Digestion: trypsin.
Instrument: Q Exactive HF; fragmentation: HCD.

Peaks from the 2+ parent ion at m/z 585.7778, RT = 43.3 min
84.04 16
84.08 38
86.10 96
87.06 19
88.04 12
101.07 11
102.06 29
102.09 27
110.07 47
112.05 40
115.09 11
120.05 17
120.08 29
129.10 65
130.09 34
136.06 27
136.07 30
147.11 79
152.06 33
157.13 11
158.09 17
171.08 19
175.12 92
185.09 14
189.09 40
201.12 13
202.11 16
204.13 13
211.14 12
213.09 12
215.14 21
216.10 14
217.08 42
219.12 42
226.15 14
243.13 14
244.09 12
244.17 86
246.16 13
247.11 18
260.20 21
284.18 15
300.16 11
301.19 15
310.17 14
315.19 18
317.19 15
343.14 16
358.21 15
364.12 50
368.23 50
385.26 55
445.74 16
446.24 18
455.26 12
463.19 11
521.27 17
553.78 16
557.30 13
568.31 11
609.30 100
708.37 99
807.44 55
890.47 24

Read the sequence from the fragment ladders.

Precursor m/z 585.7778, charge 2+, neutral mass 1169.541 Da.

y fragments, read from the C-terminus, starting with one water and one proton (19.018):
y1 175.12: +156.10 = R
y2 246.16: +71.04 = A
y3 317.19: +71.03 = A
y4 446.24: +129.05 = E
y5 609.30: +163.06 = Y
y6 708.37: +99.07 = V
y7 807.44: +99.07 = V
Gap from the last y ion to MH+: 363.11 = a stretch of undetermined residues

b ladder, starting at 1.007 for a proton, read from the N-terminus:
b2 217.08: +216.07 = a gap, perhaps D + T, or E + S
b3 364.12: +147.04 = M(+15.99)
b4 463.19: +99.07 = V

These steps get as far as [216.07 Da]M[Oxidation]VVYEAAR, leaving the gaps open.

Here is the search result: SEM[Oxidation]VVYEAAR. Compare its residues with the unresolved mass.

216.07 = SE (calculated 216.075)
Peptide mass: 1169.539 Da (calculated).

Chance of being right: 99%
Fragment annotation: 175.12 [y1]; 246.16 [y2]; 317.19 [y3]; 446.24 [y4]; 609.30 [y5]; 708.37 [y6]; 807.44 [y7]; 217.08 [b2]; 364.12 [b3]; 463.19 [b4]; 158.09 [y1-NH3]; 890.47 [y8-CH4SO]; 189.09 [a2]; 553.78 [p-CH4SO^2]; 84.04 [E-H2O immonium]; 102.06 [E immonium]; 136.07 [Y immonium]